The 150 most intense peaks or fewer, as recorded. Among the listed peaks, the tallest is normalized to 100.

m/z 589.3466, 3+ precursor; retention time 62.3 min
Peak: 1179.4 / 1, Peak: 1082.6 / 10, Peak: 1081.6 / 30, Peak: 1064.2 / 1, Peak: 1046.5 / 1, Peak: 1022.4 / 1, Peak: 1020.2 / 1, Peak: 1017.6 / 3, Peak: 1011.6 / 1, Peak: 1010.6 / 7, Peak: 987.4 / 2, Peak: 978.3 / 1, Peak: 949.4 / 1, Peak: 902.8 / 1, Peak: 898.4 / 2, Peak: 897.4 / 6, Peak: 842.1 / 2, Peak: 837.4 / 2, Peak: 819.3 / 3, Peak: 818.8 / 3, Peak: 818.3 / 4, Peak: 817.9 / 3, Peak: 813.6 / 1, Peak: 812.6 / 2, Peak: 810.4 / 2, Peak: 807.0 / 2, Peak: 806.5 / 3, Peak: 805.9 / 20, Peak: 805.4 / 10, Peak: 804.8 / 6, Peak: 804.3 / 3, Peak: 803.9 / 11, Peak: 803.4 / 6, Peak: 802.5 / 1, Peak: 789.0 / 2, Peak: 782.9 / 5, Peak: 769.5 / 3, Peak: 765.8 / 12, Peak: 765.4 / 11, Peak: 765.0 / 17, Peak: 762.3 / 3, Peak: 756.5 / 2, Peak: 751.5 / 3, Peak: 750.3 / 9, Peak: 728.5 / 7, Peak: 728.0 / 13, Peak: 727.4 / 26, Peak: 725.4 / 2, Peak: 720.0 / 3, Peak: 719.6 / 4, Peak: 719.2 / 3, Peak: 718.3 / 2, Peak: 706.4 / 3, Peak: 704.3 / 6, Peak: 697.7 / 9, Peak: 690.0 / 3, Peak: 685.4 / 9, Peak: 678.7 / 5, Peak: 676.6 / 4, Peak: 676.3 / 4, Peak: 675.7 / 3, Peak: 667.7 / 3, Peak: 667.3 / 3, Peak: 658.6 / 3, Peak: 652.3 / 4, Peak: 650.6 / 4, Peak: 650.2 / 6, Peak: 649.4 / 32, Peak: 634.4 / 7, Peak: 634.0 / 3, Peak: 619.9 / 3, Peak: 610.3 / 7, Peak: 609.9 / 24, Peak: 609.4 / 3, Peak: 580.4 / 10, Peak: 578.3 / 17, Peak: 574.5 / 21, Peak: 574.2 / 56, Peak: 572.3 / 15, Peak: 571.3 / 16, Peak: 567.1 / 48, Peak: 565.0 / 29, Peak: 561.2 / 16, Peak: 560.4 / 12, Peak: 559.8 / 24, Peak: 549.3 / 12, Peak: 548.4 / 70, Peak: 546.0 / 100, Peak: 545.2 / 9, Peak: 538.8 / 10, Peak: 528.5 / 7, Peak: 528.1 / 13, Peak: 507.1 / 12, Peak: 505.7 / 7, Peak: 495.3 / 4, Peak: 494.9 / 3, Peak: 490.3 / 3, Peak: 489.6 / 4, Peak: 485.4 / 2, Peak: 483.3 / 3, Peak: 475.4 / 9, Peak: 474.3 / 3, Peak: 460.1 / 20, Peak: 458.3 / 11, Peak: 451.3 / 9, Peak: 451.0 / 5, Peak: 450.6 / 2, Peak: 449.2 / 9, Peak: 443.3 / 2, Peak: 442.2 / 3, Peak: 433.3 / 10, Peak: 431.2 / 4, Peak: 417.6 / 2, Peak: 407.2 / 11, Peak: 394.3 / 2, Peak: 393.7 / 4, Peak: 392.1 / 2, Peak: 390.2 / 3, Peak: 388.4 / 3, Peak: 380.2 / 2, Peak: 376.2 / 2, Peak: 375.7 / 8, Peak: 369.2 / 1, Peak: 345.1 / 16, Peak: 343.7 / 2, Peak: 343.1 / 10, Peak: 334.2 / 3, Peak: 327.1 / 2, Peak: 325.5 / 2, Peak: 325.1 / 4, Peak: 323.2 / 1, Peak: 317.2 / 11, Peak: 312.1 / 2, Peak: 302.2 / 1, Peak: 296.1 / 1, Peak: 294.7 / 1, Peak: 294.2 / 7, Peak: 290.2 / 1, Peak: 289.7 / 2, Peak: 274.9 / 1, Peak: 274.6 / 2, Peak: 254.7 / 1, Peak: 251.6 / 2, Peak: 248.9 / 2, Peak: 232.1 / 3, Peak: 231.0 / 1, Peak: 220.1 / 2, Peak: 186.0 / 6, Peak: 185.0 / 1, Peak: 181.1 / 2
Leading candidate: (+304.21)-QPGYFLAHPK(+304.21)
Estimated probability: 99%
Chemical formula: C72[13C]14H130N16[15N]4O19
Precursor mass error: +0.4 ppm
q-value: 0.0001
Source protein: cAMP-binding proteins-catabolite gene activator and regulatory subunit of cAMP-dependent protein kinase (KY5_2744, A0A291Q809)
Explained peaks:
343.1 → y3²⁺
433.3 → b1
449.2 → b5²⁺
451.3 → y1
548.4 → y2
549.3 → y2+i
609.9 → b8²⁺
649.4 → b9-H2O²⁺
685.4 → y3
750.3 → b4
751.5 → b4+i
756.5 → y4
897.4 → b5
898.4 → b5+i
1010.6 → b6
1011.6 → b6+i
1081.6 → b7
1082.6 → b7+i

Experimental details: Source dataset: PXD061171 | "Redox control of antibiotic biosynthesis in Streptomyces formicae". The biological source of the sample is Streptomyces formicae. Digestion protease: trypsin. MS2 spectra: CID, acquired on Orbitrap Eclipse. Fragment tolerance: 0.5 m/z.